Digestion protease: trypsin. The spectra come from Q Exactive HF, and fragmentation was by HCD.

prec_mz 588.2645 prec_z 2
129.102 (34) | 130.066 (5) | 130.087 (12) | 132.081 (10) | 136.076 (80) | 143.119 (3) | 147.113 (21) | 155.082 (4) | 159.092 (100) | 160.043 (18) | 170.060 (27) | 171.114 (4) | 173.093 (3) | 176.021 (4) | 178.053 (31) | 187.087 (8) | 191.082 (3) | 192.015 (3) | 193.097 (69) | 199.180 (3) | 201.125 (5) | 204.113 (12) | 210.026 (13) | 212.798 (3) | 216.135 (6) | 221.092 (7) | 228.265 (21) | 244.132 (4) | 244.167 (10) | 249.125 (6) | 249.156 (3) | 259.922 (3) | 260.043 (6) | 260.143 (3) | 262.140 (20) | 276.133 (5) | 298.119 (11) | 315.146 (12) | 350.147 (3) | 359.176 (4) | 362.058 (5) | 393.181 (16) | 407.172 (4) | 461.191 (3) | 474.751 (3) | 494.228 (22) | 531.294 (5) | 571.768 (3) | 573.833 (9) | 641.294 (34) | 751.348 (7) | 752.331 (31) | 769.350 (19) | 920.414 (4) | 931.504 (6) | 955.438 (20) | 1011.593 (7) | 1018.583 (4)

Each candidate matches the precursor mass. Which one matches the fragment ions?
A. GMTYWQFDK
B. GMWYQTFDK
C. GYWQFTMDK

The answer is C. For the b and y ions, the match counts are 3 for A, 3 for B and 9 for C.

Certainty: very strong, 99%
What each peak is: 147.113: y1, 262.140: y2, 393.181: y3, 494.228: y4, 641.294: y5, 769.350: y6, 955.438: y7, 221.092: b2, 407.172: b3, 129.102: y1-H2O, 130.087: y1-NH3, 244.132: y2-H2O, 751.348: y6-H2O, 752.331: y6-NH3, 193.097: a2, 249.125: int. FT, 276.133: int. QF, 315.146: int. WQ, 350.147: int. YW, 136.076: Imm-Y, 159.092: Imm-W